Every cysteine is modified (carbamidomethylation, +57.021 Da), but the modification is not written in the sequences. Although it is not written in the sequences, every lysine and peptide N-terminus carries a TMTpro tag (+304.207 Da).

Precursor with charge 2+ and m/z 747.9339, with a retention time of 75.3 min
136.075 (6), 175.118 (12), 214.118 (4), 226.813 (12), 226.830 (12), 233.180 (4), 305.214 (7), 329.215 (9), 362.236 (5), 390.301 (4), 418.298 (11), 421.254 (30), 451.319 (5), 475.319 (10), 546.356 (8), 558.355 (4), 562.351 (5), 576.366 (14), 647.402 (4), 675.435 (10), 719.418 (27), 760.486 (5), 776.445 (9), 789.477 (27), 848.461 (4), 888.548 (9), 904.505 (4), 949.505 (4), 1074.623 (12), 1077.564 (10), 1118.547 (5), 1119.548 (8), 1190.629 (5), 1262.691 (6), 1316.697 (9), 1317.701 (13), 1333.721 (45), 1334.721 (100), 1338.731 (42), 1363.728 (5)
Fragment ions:
175.118	y1
421.254	y3
848.461	y7
949.505	y8
1077.564	y9
418.298	b1
546.356	b2
647.402	b3
760.486	b4
888.548	b5
390.301	a1
305.214	whole tag
Candidate: LQTLQADFVR - 0.99
Molecular formula: C61[13C]7H112N16[15N]2O19; Explained intensity: 21%; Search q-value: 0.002

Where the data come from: Protease used: trypsin. What were the spectra measured on? Orbitrap Fusion Lumos.